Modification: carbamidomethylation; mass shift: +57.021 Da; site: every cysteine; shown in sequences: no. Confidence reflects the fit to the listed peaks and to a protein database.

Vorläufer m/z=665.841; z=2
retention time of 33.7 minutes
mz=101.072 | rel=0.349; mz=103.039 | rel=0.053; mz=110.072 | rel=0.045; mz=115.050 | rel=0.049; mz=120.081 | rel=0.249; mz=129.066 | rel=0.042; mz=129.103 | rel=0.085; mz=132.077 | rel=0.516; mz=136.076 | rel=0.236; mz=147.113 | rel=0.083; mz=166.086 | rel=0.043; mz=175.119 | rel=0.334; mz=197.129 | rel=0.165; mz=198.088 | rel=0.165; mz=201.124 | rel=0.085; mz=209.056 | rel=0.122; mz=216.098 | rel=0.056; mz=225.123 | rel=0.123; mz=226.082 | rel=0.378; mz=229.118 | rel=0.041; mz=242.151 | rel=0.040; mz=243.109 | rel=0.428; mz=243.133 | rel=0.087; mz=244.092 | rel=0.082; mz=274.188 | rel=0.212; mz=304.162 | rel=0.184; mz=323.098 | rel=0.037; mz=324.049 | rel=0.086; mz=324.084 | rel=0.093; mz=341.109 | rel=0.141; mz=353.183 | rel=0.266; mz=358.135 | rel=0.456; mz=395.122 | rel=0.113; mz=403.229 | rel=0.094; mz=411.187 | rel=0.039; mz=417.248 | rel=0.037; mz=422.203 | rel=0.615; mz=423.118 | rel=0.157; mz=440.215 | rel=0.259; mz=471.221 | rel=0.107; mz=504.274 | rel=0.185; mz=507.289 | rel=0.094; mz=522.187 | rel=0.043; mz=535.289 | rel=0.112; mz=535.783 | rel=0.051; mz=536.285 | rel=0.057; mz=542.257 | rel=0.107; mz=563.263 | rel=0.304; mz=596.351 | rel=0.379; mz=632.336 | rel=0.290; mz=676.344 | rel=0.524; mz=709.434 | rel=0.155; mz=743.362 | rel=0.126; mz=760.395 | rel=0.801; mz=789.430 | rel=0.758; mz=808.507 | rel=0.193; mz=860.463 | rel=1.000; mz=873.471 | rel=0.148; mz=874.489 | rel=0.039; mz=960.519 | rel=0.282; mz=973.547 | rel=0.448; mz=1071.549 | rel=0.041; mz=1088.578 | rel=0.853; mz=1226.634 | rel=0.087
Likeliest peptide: NQDLALLCEVR
Match confidence: near certain
Chemical formula: C55H95N17O19S
Share of listed intensity explained: 50%
Bond coverage: 9 of 10
Protein's organism: Homo sapiens
Precursor neutral mass: 1329.667 Da
Stretches of unproven order: N1-Q2
Peak identities:
* 860.463 = y7
* 1088.578 = y9
* 789.430 = y6
* 676.344 = y5
* 358.135 = b3
* 973.547 = y8
* 243.109 = b2
* 226.082 = b2-NH3
* 101.072 = immonium Q
* 175.119 = y1
* 563.263 = y4
* 274.188 = y2
* 341.109 = b3-NH3
* 471.221 = b4
* 542.257 = b5
* 403.229 = y3
* 201.124 = DL-CO internal
* 244.092 = QD internal
* 536.285 = y9-NH3++
* 216.098 = QD-CO internal
* 535.783 = y9-H2O++
* 1071.549 = y9-NH3
* 229.118 = DL internal

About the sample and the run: Sample species: Homo sapiens. Fragmented using HCD.